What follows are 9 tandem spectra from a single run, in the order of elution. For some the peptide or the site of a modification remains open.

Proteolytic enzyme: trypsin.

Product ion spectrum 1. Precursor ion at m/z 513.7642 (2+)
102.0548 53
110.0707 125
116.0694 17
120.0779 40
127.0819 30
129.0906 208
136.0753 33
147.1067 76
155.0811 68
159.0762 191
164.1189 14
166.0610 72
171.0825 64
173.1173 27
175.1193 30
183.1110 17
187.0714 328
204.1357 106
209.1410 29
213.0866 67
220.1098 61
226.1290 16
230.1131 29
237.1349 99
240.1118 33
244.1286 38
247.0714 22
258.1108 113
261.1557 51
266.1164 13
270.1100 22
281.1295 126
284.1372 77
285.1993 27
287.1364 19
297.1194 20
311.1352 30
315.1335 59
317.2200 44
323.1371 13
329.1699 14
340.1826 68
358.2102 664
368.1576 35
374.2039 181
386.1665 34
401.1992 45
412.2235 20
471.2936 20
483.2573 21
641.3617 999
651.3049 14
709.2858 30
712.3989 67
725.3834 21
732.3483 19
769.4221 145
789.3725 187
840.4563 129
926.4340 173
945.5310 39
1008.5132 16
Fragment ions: 204.1357 -> y2 | 261.1557 -> y3 | 358.2102 -> y4 | 471.2936 -> y5 | 641.3617 -> y7 | 712.3989 -> y8 | 769.4221 -> y9 | 840.4563 -> y10 | 187.0714 -> b2 | 258.1108 -> b3 | 315.1335 -> b4 | 386.1665 -> b5 | 244.1286 -> y3-NH3 | 412.2235 -> y10-NH3²⁺ | 297.1194 -> b4-H2O | 368.1576 -> b5-H2O | 651.3049 -> b8-H2O | 159.0762 -> a2 | 230.1131 -> a3 | 287.1364 -> a4 | 155.0811 -> int. PG | 102.0548 -> imm(E)
Candidate sequences:
  GEAGAP[+15.9949]GIPGGK, 0.70
  something unlisted, 0.30

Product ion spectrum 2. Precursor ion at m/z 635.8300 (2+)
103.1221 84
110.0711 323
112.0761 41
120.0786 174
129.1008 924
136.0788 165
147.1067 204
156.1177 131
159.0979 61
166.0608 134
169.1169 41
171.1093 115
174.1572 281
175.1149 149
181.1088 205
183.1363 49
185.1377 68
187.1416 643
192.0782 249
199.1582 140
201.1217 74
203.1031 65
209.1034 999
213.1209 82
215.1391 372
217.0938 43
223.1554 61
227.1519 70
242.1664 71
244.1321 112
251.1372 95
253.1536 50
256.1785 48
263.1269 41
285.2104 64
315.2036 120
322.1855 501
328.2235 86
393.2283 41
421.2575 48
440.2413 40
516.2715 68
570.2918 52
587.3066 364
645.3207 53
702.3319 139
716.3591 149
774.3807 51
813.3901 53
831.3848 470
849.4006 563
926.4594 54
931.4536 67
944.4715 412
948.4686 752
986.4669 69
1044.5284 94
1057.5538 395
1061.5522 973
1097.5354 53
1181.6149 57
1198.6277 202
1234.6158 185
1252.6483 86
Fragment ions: 440.2413 -> y3 | 587.3066 -> y4 | 702.3319 -> y5 | 849.4006 -> y6 | 948.4686 -> y7 | 1061.5522 -> y8 | 209.1034 -> b2 | 322.1855 -> b3 | 421.2575 -> b4 | 831.3848 -> y6-H2O | 1044.5284 -> y8-NH3 | 181.1088 -> a2 | 110.0711 -> imm(H) | 120.0786 -> imm(F)
Candidate sequences:
  AHLVFDFHQR selected as M+1, 0.99

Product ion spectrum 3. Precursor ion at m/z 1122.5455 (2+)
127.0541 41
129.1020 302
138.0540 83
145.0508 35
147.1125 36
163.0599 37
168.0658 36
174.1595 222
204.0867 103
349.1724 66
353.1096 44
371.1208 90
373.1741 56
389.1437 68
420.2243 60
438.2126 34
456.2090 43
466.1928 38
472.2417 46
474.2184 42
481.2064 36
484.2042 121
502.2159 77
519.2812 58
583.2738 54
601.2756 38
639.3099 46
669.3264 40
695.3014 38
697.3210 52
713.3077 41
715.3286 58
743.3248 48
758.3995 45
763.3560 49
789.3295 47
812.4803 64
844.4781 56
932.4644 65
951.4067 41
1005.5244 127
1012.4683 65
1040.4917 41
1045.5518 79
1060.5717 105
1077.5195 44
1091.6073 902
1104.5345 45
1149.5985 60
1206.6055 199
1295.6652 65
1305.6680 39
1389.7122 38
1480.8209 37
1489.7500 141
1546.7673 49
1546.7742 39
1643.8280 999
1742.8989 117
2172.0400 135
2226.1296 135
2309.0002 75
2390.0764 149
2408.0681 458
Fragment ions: 147.1125 -> y1 | 349.1724 -> y3 | 519.2812 -> y5 | 1005.5244 -> y9 | 1206.6055 -> y12 | 1305.6680 -> y13 | 1489.7500 -> y15 | 1546.7742 -> y16 | 1643.8280 -> y17 | 1742.8989 -> y18 | 502.2159 -> b5 | 601.2756 -> b6 | 129.1020 -> y1-H2O | 371.1208 -> b4-H2O | 484.2042 -> b5-H2O | 583.2738 -> b6-H2O | 1077.5195 -> b12-H2O | 474.2184 -> a5 | 373.1741 -> int. DGSI
Candidate sequences:
  EDGSIVPGPSVGGSPEFIAVSDK, 0.90

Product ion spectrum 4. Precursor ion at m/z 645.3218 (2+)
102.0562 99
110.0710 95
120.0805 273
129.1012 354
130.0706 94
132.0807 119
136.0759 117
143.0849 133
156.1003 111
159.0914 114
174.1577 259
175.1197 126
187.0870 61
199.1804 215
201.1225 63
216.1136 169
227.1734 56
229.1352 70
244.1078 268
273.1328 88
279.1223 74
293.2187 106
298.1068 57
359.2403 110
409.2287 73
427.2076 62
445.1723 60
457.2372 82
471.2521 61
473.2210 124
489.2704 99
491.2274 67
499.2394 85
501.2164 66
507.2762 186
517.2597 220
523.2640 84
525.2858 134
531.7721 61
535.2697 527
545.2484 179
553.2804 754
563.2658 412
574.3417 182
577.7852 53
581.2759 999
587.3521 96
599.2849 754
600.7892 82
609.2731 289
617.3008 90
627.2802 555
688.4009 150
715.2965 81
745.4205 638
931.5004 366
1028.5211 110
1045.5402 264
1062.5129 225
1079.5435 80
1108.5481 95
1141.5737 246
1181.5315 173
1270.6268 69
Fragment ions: 175.1197 -> y1 | 359.2403 -> y3 | 587.3521 -> y5 | 688.4009 -> y6 | 745.4205 -> y7 | 931.5004 -> y8 | 1045.5402 -> y9 | 244.1078 -> b2 | 457.2372 -> y4-NH3 | 1028.5211 -> y9-NH3 | 216.1136 -> a2 | 159.0914 -> imm(W)
Candidate sequences:
  GWNWGTLDLAR selected as M+1, 0.90

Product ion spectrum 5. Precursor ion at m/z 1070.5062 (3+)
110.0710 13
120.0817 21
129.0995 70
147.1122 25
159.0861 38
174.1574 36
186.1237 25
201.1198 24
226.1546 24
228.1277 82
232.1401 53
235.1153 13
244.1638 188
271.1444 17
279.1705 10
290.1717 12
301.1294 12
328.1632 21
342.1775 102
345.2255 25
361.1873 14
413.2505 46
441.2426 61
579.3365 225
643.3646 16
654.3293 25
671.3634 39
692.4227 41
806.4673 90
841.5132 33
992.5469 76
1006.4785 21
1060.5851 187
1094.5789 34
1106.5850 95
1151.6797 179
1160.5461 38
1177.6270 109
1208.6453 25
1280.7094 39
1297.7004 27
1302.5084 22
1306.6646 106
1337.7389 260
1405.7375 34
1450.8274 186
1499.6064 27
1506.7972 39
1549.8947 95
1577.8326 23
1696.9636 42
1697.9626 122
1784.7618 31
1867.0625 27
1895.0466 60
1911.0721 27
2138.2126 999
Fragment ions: 232.1401 -> y2 | 345.2255 -> y3 | 579.3365 -> y5 | 290.1717 -> y5²⁺ | 692.4227 -> y6 | 806.4673 -> y7 | 992.5469 -> y8 | 1106.5850 -> y9 | 1177.6270 -> y10 | 1306.6646 -> y11 | 1405.7375 -> y12 | 1506.7972 -> y13 | 1577.8326 -> y14 | 1302.5084 -> b11 | 1784.7618 -> b16-H2O | 110.0710 -> imm(H) | 120.0817 -> imm(F)
Candidate sequences:
  GTSDDTFYDHYSQLATVEANWNLPHLGR selected as M+2, 0.90

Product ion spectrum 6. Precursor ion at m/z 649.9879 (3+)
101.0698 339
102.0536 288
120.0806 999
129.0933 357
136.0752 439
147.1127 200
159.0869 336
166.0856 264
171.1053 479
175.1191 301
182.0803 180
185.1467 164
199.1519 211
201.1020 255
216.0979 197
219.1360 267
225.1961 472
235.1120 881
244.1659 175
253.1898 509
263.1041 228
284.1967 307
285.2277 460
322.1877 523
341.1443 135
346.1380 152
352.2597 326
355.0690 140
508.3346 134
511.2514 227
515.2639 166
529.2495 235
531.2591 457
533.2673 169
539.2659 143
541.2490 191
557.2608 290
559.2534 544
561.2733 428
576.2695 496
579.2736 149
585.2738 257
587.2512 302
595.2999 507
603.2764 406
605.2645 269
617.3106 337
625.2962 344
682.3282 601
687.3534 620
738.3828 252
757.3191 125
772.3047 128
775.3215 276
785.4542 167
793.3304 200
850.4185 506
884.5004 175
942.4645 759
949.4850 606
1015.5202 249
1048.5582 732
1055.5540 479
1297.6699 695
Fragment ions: 147.1127 -> y1 | 511.2514 -> y4 | 625.2962 -> y5 | 738.3828 -> y6 | 942.4645 -> y8 | 1055.5540 -> y9 | 263.1041 -> b2 | 793.3304 -> b7 | 346.1380 -> b3-H2O | 775.3215 -> b7-H2O | 235.1120 -> a2 | 101.0698 -> imm(Q) | 102.0536 -> imm(E) | 120.0806 -> imm(F) | 136.0752 -> imm(Y)
Candidate sequences:
  DFTAEQTVLGFINNYSK selected as M+1, 0.99

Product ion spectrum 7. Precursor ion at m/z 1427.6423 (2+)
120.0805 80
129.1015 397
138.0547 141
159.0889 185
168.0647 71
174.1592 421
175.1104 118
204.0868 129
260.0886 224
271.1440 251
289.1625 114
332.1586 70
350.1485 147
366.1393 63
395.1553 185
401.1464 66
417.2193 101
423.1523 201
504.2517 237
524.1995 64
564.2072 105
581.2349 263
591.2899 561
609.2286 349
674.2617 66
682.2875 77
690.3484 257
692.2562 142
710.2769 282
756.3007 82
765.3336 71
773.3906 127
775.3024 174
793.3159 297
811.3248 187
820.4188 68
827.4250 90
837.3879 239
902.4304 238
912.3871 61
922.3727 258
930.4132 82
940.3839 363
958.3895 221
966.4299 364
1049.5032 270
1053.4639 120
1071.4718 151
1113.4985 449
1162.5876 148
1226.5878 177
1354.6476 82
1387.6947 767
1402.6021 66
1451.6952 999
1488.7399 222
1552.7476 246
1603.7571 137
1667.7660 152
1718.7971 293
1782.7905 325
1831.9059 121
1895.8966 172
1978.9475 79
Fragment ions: 289.1625 -> y2 | 417.2193 -> y3 | 504.2517 -> y4 | 591.2899 -> y5 | 690.3484 -> y6 | 837.3879 -> y7 | 966.4299 -> y8 | 1113.4985 -> y9 | 1226.5878 -> y10 | 1354.6476 -> y11 | 1451.6952 -> y12 | 1552.7476 -> y13 | 1667.7660 -> y14 | 1782.7905 -> y15 | 1895.8966 -> y16 | 260.0886 -> b3 | 423.1523 -> b4 | 609.2286 -> b5 | 710.2769 -> b6 | 811.3248 -> b7 | 958.3895 -> b8 | 1071.4718 -> b9 | 1402.6021 -> b12 | 773.3906 -> y7-CH4SO | 902.4304 -> y8-CH4SO | 1049.5032 -> y9-CH4SO | 1162.5876 -> y10-CH4SO | 1387.6947 -> y12-CH4SO | 1488.7399 -> y13-CH4SO | 1718.7971 -> y15-CH4SO | 1978.9475 -> y17-CH4SO | 692.2562 -> b6-H2O | 793.3159 -> b7-H2O | 940.3839 -> b8-H2O | 1053.4639 -> b9-H2O | 395.1553 -> a4 | 581.2349 -> a5 | 682.2875 -> a6 | 350.1485 -> int. YW | 120.0805 -> imm(F) | 159.0889 -> imm(W)
Candidate sequences:
  SGDYWTTFIDDTPQLFEM[+15.9949]VSSQNR selected as M+1, 0.99

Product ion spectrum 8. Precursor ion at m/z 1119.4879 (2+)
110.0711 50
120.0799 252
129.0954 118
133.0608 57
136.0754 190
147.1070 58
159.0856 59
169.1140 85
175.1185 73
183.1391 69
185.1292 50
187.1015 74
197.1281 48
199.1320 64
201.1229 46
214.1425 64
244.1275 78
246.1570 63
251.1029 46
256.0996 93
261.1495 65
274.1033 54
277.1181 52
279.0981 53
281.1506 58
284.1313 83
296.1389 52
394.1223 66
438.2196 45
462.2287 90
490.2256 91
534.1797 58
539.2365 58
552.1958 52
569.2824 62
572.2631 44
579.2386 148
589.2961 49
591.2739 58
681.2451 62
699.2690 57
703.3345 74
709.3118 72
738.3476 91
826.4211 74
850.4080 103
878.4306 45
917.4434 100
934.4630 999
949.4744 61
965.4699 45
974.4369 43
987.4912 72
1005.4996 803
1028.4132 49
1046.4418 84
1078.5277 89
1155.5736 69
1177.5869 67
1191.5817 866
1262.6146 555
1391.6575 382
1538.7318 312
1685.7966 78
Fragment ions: 175.1185 -> y1 | 246.1570 -> y2 | 462.2287 -> y4 | 591.2739 -> y5 | 738.3476 -> y6 | 934.4630 -> y8 | 1005.4996 -> y9 | 1191.5817 -> y10 | 1262.6146 -> y11 | 1391.6575 -> y12 | 1538.7318 -> y13 | 1685.7966 -> y14 | 274.1033 -> b3 | 552.1958 -> b5 | 699.2690 -> b6 | 917.4434 -> y8-NH3 | 987.4912 -> y9-H2O | 534.1797 -> b5-H2O | 681.2451 -> b6-H2O | 1028.4132 -> b9-H2O | 197.1281 -> int. PV | 251.1029 -> int. DY-CO | 277.1181 -> int. FE | 279.0981 -> int. DY | 394.1223 -> int. DYD | 120.0799 -> imm(F) | 136.0754 -> imm(Y)
Candidate sequences:
  GTDYDFFEAWAPVFESEAR selected as M+1, 0.90

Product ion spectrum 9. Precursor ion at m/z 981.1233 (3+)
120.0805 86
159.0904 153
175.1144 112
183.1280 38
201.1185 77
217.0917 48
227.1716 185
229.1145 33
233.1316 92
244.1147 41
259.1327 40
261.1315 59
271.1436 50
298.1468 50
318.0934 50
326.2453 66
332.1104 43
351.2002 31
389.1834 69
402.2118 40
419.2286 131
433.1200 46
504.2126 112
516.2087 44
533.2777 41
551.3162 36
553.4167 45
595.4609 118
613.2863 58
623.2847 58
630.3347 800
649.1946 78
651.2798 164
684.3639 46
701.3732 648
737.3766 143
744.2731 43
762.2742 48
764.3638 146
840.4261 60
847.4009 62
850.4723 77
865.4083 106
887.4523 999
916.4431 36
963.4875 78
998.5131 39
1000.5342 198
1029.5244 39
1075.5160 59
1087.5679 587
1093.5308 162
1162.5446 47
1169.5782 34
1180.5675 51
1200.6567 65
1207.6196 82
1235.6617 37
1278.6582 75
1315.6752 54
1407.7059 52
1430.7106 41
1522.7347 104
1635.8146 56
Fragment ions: 533.2777 -> y4 | 630.3347 -> y5 | 701.3732 -> y6 | 887.4523 -> y7 | 1000.5342 -> y8 | 1087.5679 -> y9 | 1200.6567 -> y10 | 1315.6752 -> y11 | 1430.7106 -> y12 | 261.1315 -> b2 | 389.1834 -> b3 | 504.2126 -> b4 | 651.2798 -> b5 | 764.3638 -> b6 | 865.4083 -> b7 | 1093.5308 -> b9 | 1180.5675 -> b10 | 402.2118 -> y3-NH3 | 847.4009 -> b7-H2O | 916.4431 -> b8-CH4SO | 1029.5244 -> b9-CH4SO | 1075.5160 -> b9-H2O | 1162.5446 -> b10-H2O | 233.1316 -> a2 | 623.2847 -> a5 | 318.0934 -> int. DSD | 332.1104 -> int. SED | 433.1200 -> int. DSDD | 120.0805 -> imm(F) | 159.0904 -> imm(W)
Candidate sequences:
  M[+15.9949]IQDFLTDLSEDSDDISIWAPNPFR, 0.99